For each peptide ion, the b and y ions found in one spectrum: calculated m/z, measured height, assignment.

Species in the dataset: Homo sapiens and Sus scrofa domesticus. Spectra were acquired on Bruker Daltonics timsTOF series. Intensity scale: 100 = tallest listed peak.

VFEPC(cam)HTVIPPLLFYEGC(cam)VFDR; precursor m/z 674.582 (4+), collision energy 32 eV
542.268,"100" [b9^2+];
639.321,"91" [b11^2+];
376.187,"72" [b3];
753.335,"70" [y6];
696.313,"66" [y5];
590.795,"64" [b10^2+];
1083.529,"64" [b9];
536.283,"63" [y4];
523.224,"59" [y8^2+];
695.863,"59" [b12^2+];
882.377,"57" [y7];
1192.509,"42" [y9];
752.405,"41" [b13^2+];
437.214,"39" [y3];
1045.441,"34" [y8]

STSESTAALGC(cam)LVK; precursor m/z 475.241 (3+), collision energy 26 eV
689.401,"100" [y6];
576.317,"80" [y5];
405.162,"63" [b4];
345.204,"54" [y6^2+];
246.181,"52" [y2];
760.439,"49" [y7];
1019.555,"40" [y10];
932.523,"26" [y9];
848.400,"9" [b9]

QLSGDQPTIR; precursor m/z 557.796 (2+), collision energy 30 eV
873.442,"100" [y8];
486.303,"89" [y4];
786.410,"84" [y7];
389.251,"71" [y3];
614.362,"52" [y5];
940.473,"43" [b9];
501.230,"36" [b5];
729.389,"21" [y6];
986.527,"15" [y9]

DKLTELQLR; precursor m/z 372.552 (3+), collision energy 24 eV
416.262,"100" [y3];
288.203,"59" [y2];
458.261,"34" [b4];
244.129,"30" [b2];
587.304,"20" [b5];
700.388,"13" [b6];
529.346,"13" [y4];
759.436,"12" [y6];
357.213,"8" [b3];
658.388,"8" [y5]

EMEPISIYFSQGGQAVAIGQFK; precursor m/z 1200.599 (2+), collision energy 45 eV
294.181,"100" [y2];
800.386,"91" [b7];
487.186,"83" [b4];
963.449,"79" [b8];
663.382,"73" [y6];
479.261,"58" [y4];
1075.589,"55" [y11];
762.451,"53" [y7];
833.488,"52" [y8];
592.345,"51" [y5];
687.302,"50" [b6];
600.270,"47" [b5];
1203.648,"43" [y12];
1110.518,"31" [b9];
1290.680,"12" [y13];
1437.749,"10" [y14]

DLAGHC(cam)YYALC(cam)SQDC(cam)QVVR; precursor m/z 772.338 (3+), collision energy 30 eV
662.776,"100" [b11^2+];
576.250,"85" [y9^2+];
496.235,"64" [y8^2+];
1070.948,"58" [b18^2+];
1164.514,"57" [b10];
632.792,"54" [y10^2+];
661.345,"48" [y5];
582.761,"47" [b10^2+];
526.219,"46" [b9^2+];
776.372,"44" [y6];
490.700,"43" [b8^2+];
991.463,"39" [y8];
770.321,"39" [b13^2+];
1051.430,"38" [b9];
980.393,"38" [b8];
373.256,"37" [y3];
907.850,"36" [b15^2+];
817.330,"35" [b7];
668.311,"32" [y11^2+];
1324.545,"32" [b11];
904.431,"31" [y7];
501.314,"30" [y4];
1151.493,"28" [y9];
1021.414,"27" [b17^2+];
274.187,"26" [y2];
494.236,"23" [b5];
654.266,"15" [b6]

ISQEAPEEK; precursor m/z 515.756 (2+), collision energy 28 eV
702.330,"100" [y6];
329.182,"55" [b3];
502.251,"49" [y4];
917.421,"46" [y8];
573.288,"33" [y5];
830.389,"10" [y7];
755.357,"9" [b7];
276.155,"7" [y2]

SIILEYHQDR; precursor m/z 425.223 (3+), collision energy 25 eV
480.730,"100" [y7^2+];
555.263,"88" [y4];
359.667,"85" [y5^2+];
424.188,"60" [y6^2+];
537.272,"59" [y8^2+];
278.135,"54" [y4^2+];
847.369,"44" [y6];
718.327,"40" [y5];
960.453,"34" [y7];
290.146,"31" [y2];
418.204,"27" [y3];
201.123,"21" [b2]

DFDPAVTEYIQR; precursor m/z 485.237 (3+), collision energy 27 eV
579.325,"100" [y4];
809.415,"55" [y6];
303.178,"53" [y2];
263.103,"46" [b2];
475.182,"44" [b4];
546.219,"44" [b5];
645.288,"42" [b6];
708.367,"34" [y5];
979.521,"34" [y8];
416.262,"32" [y3];
378.130,"31" [b3];
908.484,"25" [y7];
875.378,"18" [b8];
538.790,"6" [y9^2+]

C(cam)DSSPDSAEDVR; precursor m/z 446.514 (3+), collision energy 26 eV
791.353,"100" [y7];
450.129,"83" [b4];
518.257,"81" [y4];
589.294,"81" [y5];
276.065,"74" [b2];
389.214,"68" [y3];
363.097,"44" [b3];
676.326,"40" [y6];
274.187,"32" [y2];
662.209,"29" [b6];
547.182,"24" [b5]

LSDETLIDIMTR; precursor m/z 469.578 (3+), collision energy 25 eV
635.318,"100" [y5];
520.291,"41" [y4];
546.292,"35" [y9^2+];
445.193,"34" [b4];
748.402,"32" [y6];
407.207,"29" [y3];
201.123,"28" [b2];
861.486,"27" [y7];
659.325,"27" [b6];
546.241,"26" [b5];
962.534,"21" [y8];
316.150,"20" [b3];
276.167,"19" [y2];
1091.577,"9" [y9]

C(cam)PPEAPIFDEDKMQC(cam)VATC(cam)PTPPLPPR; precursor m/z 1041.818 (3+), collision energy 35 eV
1285.116,"100" [y22^2+];
555.223,"64" [b5];
874.515,"55" [y8];
369.224,"44" [y3];
1206.630,"44" [y11];
777.462,"43" [y7];
652.276,"18" [b6];
912.428,"16" [b8]

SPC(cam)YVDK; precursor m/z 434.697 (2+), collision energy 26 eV
684.302,"100" [y5];
262.140,"98" [y2];
781.355,"95" [y6];
607.254,"93" [b5];
361.208,"86" [y3];
345.123,"78" [b3];
524.271,"19" [y4]